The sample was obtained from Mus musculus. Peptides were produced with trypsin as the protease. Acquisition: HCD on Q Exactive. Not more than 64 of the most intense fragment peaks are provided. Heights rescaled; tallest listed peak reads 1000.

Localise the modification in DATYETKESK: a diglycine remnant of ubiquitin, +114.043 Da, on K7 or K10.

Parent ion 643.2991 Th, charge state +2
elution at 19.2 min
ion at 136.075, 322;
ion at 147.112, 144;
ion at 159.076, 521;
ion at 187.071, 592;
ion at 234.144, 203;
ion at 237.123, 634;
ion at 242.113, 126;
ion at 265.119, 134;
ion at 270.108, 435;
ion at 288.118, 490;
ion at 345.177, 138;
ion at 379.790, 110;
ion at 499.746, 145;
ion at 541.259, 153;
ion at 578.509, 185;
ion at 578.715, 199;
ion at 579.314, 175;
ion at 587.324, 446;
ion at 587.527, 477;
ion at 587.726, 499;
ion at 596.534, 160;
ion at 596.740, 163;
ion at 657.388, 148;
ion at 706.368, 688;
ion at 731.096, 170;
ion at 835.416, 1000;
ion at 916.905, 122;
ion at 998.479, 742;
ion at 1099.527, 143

So it is K7: DATYETK(+114.04)ESK. Fits K7, not K10: y1 at 147.112 and y2 at 234.144.

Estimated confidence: 99%
Ion assignments: 147.112 (y1), 234.144 (y2), 706.368 (y5), 835.416 (y6), 998.479 (y7), 499.746 (y7 2+), 1099.527 (y8), 187.071 (b2), 288.118 (b3), 345.177 (y3-H2O), 541.259 (y8-H2O 2+), 270.108 (b3-H2O), 159.076 (a2), 237.123 (int. TY-CO), 265.119 (int. TY), 136.075 (Imm-Y)